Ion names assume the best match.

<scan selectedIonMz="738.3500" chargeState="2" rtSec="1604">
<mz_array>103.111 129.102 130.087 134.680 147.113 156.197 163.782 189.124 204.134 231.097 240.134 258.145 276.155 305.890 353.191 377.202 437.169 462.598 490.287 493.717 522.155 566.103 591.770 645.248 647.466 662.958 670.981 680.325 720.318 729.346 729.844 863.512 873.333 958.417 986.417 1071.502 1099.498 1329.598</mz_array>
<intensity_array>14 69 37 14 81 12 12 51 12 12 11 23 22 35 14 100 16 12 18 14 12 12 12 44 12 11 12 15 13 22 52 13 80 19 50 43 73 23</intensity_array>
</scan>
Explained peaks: 147.113 is y1 +K | 276.155 is y2 +E | 377.202 is y3 +T | 490.287 is y4 +L | 645.248 is b5 | 873.333 is b7 +NN | 437.169 is b7++ | 986.417 is b8 +L | 493.717 is b8++ | 1099.498 is b9 +L | 1329.598 is b11 +TE | 129.102 is y1-H2O | 130.087 is y1-NH3 | 258.145 is y2-H2O | 591.770 is b10-H2O++ | 958.417 is a8 | 1071.502 is a9 | 729.346 is precursor-H2O++ | 729.844 is precursor-NH3++ | 231.097 is TE internal
Hits:
#1 ERDEDNNLLTEK (99%)
Modifications: none; Molecular formula: C59H98N18O26; Calculated mass: 1474.6900 Da; Precursor error: -3.1 ppm; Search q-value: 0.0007; From protein: SPARC (SPARC, P09486); Protein positions: 180-191; Taxon: Homo sapiens

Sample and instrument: Source organism: Homo sapiens. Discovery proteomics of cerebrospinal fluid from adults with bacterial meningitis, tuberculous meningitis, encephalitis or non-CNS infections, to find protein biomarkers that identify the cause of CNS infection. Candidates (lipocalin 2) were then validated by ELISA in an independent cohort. Digestion was done with trypsin. What were the spectra measured on? Q Exactive HF.